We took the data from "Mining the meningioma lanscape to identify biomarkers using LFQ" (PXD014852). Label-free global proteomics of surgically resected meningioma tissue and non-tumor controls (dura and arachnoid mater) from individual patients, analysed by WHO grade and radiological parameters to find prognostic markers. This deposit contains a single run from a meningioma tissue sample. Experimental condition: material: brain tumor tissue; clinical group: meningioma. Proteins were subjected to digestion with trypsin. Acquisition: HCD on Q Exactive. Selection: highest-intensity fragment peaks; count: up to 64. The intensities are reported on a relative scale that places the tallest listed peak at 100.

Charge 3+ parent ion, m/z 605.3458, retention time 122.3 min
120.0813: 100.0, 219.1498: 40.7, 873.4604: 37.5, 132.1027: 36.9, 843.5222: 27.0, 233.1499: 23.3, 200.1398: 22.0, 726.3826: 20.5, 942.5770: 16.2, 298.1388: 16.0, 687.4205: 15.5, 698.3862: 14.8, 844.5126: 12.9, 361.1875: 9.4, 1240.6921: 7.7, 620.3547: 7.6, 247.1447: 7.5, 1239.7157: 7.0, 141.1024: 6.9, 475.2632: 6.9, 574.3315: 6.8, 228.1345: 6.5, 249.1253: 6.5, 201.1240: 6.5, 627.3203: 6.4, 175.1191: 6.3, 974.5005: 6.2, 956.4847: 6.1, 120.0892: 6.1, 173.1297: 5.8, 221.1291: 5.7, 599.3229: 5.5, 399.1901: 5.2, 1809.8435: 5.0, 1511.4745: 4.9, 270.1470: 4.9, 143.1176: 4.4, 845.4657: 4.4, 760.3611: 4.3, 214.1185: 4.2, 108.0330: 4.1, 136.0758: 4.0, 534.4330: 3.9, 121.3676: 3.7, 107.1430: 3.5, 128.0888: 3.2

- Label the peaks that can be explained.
  175.1191 y1 +R, 475.2632 y4 +GKD, 574.3315 y5 +V, 687.4205 y6 +L, 942.5770 y9 +VGV, 1239.7157 y12 +PAE, 620.3547 y12^2, 247.1447 b2 +FV, 361.1875 b3 +N, 1240.6921 b12, 726.3826 b7-NH3, 219.1498 a2, 200.1398 internal NI-CO, 214.1185 internal VN, 228.1345 internal NI, 270.1470 internal TPA, 298.1388 internal PAE, 399.1901 internal TPAE, 120.0813 Imm-F

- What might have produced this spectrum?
  FVNITPAEVGVLVGKDR
Reliability: 99%

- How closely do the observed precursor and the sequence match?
  The calculated m/z comes out at 605.3439, for an error of +3.2 ppm.

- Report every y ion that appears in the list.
  y1, y4, y5, y6, y9 and y12.

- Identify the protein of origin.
  Profilin-1 (PFN1, P07737), residues 40 to 56.

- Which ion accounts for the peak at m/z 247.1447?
  For m/z 247.1447, the assignment is b2: the first 2 residues (FV), charge 1+.